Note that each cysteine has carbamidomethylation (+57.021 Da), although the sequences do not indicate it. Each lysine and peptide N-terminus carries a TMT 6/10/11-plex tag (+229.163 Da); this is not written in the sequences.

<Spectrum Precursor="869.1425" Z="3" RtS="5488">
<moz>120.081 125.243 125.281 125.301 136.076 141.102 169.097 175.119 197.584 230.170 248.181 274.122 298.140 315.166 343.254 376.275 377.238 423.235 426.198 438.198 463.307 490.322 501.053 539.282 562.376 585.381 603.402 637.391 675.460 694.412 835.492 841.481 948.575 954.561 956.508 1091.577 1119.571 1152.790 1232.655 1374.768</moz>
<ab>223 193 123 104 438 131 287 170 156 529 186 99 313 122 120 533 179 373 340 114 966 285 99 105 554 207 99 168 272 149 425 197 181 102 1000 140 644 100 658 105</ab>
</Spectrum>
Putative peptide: FIFGFDYLPAEQLCLVSK
Reliability: 99%
Alternative assignments: none
Chemical formula: C119[13C]8H191N23[15N]2O31S; Monoisotopic mass: 2604.4068 Da; Precursor error: -0.4 ppm; Intensity explained: 79%; Measured neutral mass: 2604.406 Da; Residues whose order the peaks leave open: P9-Q12
Annotated peaks: {"imm F": 120.081, "imm Y": 136.076, "int. PA-28": 141.102, "int. PA": 169.097, "cleaved tag": 230.170, "int. LC": 274.122, "int. PAE": 298.140, "y1": 376.275, "b1": 377.238, "int. PAEQ": 426.198, "y2": 463.307, "b2": 490.322, "int. PAEQL": 539.282, "y3": 562.376, "b3": 637.391, "y4": 675.460, "b4": 694.412, "y5": 835.492, "b5": 841.481, "y6": 948.575, "b6": 956.508, "a7": 1091.577, "b7": 1119.571, "b8": 1232.655}

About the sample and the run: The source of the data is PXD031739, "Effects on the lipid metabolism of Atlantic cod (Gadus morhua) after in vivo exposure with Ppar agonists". Taxonomy: Gadus morhua. The sample: material: liver. enzyme=trypsin. Which instrument and fragmentation? Q Exactive and HCD.